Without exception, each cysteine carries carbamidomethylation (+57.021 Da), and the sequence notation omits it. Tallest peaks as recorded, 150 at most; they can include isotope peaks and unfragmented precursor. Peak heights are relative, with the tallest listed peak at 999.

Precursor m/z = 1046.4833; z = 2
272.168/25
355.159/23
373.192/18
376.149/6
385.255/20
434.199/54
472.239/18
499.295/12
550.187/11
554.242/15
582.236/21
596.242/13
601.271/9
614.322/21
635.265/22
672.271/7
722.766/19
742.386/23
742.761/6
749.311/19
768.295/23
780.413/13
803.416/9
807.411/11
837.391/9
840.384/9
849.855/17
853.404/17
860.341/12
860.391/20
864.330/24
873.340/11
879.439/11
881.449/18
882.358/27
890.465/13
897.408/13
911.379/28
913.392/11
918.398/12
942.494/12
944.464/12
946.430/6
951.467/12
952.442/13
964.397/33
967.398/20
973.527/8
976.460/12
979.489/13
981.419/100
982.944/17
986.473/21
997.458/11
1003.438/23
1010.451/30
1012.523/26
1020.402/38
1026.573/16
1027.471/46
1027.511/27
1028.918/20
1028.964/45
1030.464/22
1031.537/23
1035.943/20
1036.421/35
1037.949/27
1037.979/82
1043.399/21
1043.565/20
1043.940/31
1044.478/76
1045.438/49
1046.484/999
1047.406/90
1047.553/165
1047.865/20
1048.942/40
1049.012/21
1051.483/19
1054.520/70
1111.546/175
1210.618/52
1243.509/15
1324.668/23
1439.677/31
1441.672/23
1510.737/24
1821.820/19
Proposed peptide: TSTEYAN(+0.98)NVGPSQQDNLPR
Confidence in the match: 95%
PTMs: deamidation on N7
Molecular formula: C86H134N26O35
Calculated mass: 2090.9505 Da
Share of listed intensity explained: 54%
Cleavages seen: 13 of 18
Residues the ladder does not order: T1-S2, T3-E4, P11-Q13, P18-R19
Peak labels:
- y2, 272.168
- y3, 385.255
- y4, 499.295
- a5, 554.242
- b5, 582.236
- y5, 614.322
- b6-H2O, 635.265
- y6, 742.386
- b7, 768.295
- y15 2+, 837.391
- y7-NH3, 853.404
- b8-H2O, 864.330
- b8, 882.358
- y17 2+, 952.442
- b9-NH3, 964.397
- b9, 981.419
- p-NH3 2+, 1037.979
- p 2+, 1046.484
- y9, 1054.520
- y10, 1111.546
- y11, 1210.618
- y12, 1324.668
- y13, 1439.677
- y14, 1510.737

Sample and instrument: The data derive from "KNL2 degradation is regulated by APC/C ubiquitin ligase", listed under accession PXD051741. The sample was sourced from Arabidopsis thaliana. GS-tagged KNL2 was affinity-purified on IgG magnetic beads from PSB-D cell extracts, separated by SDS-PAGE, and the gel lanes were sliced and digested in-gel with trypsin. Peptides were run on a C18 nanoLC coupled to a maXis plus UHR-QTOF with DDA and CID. Experimental condition: extract: IgG bead affinity purification, in-gel tryptic digest. Protease: trypsin. The experiment used maXis as its mass spectrometer.